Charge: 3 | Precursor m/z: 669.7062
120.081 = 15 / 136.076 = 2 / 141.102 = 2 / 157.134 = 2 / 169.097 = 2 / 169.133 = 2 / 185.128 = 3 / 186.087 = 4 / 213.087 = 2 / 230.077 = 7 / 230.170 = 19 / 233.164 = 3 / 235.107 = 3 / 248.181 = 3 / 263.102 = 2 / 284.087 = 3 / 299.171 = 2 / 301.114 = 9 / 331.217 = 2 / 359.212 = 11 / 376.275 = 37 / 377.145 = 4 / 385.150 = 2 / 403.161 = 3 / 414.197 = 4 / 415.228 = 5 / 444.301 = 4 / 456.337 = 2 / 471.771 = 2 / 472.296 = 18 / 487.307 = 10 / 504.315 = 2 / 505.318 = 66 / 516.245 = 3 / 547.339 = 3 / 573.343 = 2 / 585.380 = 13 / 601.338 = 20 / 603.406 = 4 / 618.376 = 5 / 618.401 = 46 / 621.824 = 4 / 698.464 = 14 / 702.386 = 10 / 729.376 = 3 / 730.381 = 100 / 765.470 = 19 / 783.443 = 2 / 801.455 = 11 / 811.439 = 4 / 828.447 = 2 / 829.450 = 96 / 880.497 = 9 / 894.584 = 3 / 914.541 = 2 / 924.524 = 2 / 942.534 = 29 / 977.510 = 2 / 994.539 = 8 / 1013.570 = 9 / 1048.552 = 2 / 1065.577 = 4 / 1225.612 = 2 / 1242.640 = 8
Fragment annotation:
376.275: y1
505.318: y2
618.401: y3
765.470: y4
880.497: y5
994.539: y6
1065.577: y7
359.212: b1
472.296: b2
601.338: b3
730.381: b4
829.450: b5
942.534: b6
1013.570: b7
1242.640: b9
487.307: y2-H2O
977.510: y6-NH3
1048.552: y7-NH3
811.439: b5-H2O
924.524: b6-H2O
1225.612: b9-NH3
331.217: a1
444.301: a2
573.343: a3
702.386: a4
801.455: a5
914.541: a6
157.134: internal LA-CO
185.128: internal LA
186.087: internal AN
230.077: internal ND
235.107: internal DF-CO
263.102: internal DF
299.171: internal LAN
301.114: internal AND
377.145: internal NDF
414.197: internal LAND
120.081: Imm-F
230.170: tag ion
Peptide call: [TMT6plex]-EIEEVLANDFLEK[TMT6plex] (confident)
PTMs: a TMT 6/10/11-plex tag on the N-terminus and a TMT 6/10/11-plex tag on K13
Elemental formula: C85[13C]8H149N17[15N]2O29
Theoretical neutral mass: 2006.0978 Da
Precursor mass error: -0.5 ppm
Bond coverage: 12 of 12

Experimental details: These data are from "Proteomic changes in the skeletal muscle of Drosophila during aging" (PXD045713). The sample material stems from Drosophila melanogaster. The sample: run type: fraction series; strain: w1118; material: thorax (skeletal muscle), male; mixed conditions: age 1 week and 8 weeks; fraction: 9. Peptides were generated by digestion with trypsin. The instrument in this experiment was Orbitrap Fusion; ions were fragmented by HCD.